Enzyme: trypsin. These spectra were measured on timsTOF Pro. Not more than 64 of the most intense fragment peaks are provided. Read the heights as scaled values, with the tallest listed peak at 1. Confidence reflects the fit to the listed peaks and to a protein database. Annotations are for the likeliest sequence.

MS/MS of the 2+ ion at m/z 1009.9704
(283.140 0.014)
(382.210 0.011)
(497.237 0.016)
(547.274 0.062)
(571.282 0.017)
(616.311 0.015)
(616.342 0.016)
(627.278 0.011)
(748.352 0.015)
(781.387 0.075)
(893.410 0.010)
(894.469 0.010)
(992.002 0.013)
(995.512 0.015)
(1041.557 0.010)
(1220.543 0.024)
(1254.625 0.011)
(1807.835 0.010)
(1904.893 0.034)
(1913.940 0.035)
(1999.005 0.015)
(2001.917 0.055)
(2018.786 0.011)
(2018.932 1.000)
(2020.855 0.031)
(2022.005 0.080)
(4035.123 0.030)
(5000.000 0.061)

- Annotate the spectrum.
  547.274: y5, 781.387: y7 +PH, 894.469: y8 +I, 995.512: y9 +T, 1807.835: y16, 1904.893: y17 +P, 283.140: b3 +NPA, 382.210: b4 +V, 497.237: b5 +D, 571.282: y10-NH3++, 627.278: b6-NH3, 1220.543: b11-H2O, 2018.932: precursor

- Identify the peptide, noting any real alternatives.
  NPAVDFC(+57.02)GYTIPHPSESK
Reliability: 0.99
Close rivals: none

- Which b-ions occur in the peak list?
  b3, b4 and b5.

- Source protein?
  DNA-directed RNA polymerases I and III subunit RPAC2 (EDS130_LOCUS29776, A0A815CNA5, Adineta ricciae), residues 51 to 68; the same sequence is also encoded elsewhere (other genes: 1).